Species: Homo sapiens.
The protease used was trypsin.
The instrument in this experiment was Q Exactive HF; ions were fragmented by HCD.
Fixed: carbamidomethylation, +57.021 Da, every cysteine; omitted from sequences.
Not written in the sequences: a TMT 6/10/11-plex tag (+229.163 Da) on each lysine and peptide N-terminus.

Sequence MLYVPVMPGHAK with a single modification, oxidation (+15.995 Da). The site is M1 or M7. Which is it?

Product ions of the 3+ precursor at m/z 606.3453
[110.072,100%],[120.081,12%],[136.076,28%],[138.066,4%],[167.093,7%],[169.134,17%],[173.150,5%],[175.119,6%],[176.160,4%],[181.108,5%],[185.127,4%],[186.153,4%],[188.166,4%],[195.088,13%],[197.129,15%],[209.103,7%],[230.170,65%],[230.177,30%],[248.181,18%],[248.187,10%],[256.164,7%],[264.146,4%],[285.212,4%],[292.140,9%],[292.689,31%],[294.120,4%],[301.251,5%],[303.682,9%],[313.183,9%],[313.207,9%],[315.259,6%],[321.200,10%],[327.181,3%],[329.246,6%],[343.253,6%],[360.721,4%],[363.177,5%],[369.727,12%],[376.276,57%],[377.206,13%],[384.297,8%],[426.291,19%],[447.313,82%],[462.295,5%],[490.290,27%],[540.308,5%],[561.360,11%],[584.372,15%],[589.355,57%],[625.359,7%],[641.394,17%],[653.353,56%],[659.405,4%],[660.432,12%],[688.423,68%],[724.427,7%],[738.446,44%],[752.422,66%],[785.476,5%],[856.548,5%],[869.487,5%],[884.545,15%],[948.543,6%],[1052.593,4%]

Evidence: b2 at 490.290, b3 at 653.353 and b4 at 752.422. Fits M1. Does not fit M7. It sits on M1: M(ox)LYVPVMPGHAK.

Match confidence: 99%
Peak assignments:
m/z 110.07: imm. H
m/z 136.08: imm. Y
m/z 167.09: internal GH-CO
m/z 169.13: internal VP-CO
m/z 181.11: internal HA-CO
m/z 195.09: internal GH
m/z 197.13: internal VP
m/z 209.10: internal HA
m/z 230.17: cleaved tag
m/z 292.14: internal PGH
m/z 292.69: y3++
m/z 321.20: y4++
m/z 363.18: internal PGHA
m/z 369.73: y5++
m/z 376.28: y1
m/z 377.21: b1
m/z 426.29: b2-CH4SO
m/z 447.31: y2
m/z 462.30: a2
m/z 490.29: b2
m/z 584.37: y3
m/z 589.36: b3-CH4SO
m/z 625.36: a3
m/z 641.39: y4
m/z 653.35: b3
m/z 688.42: b4-CH4SO
m/z 724.43: a4
m/z 738.45: y5
m/z 752.42: b4
m/z 785.48: b5-CH4SO
m/z 869.49: y6
m/z 884.55: b6-CH4SO
m/z 948.54: b6